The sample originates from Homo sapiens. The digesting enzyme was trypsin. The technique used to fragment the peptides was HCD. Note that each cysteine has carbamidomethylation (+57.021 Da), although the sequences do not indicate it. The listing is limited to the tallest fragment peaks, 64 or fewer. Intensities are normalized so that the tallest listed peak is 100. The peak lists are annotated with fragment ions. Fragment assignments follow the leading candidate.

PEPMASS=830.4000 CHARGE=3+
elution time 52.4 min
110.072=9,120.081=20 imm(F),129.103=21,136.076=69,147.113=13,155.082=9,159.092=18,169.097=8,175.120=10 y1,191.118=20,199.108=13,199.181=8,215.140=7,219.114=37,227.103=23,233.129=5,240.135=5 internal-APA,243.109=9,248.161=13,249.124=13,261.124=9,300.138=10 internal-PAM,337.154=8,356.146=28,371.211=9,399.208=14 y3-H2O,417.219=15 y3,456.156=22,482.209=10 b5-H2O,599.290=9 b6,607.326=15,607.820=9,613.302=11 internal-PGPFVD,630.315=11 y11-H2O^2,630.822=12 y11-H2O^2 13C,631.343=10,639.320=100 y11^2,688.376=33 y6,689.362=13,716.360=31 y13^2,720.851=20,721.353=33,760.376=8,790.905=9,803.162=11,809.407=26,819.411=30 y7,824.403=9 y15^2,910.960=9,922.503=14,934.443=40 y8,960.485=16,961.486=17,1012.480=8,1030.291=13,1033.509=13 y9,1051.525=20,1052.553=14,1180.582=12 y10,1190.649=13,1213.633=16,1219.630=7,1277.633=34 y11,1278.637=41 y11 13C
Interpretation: EAPAMVSVGESPGPFVDMGTLQNR (99%)
Modifications: none | Chemical formula: C106H169N29O36S2 | Error: +2.2 ppm | Matched intensity: 41% | Bond coverage: 11 of 23 | Source protein: Protein NYNRIN (NYNRIN, Q9P2P1) | Protein's organism: Homo sapiens | Neutral mass: 2488.178 Da | Order not fixed by the main ion series: E1-V6, S7-G9, E10-S11, P12-G13, G19-L21, Q22-N23